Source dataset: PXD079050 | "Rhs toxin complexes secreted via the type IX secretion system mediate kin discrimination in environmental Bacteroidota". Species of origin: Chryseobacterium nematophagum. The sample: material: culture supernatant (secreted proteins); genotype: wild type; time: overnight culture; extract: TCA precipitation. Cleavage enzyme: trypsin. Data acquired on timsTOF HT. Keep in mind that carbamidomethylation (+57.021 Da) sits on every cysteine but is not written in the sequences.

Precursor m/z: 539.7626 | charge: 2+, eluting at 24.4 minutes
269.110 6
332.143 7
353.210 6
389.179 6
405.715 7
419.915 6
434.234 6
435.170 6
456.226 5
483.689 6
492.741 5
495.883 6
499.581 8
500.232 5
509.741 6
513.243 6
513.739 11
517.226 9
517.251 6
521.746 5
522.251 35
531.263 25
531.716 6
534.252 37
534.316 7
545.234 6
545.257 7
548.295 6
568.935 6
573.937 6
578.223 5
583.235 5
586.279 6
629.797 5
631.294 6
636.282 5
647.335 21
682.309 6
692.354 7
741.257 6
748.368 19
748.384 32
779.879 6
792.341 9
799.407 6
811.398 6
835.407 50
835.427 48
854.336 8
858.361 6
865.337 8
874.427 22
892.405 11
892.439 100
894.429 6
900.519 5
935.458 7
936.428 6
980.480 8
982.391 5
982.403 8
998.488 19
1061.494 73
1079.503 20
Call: WGSTINTDGK
Probability: 99%
Molecular formula: C46H71N13O17
Calculated mass: 1077.5091 Da
Mass error: +1.4 ppm
Share of listed intensity explained: 33%
Protein: Peptidase M12A domain-containing protein (D1632_10425, A0A3M7LB54)
Organism: Chryseobacterium nematophagum
Precursor neutral mass: 1077.511 Da
Identified fragments: 892.439 (y9), 835.407 (y8), 534.252 (y5), 748.384 (y7), 874.427 (y9-H2O), 647.335 (y6), 517.226 (y5-NH3), 858.361 (b8-NH3)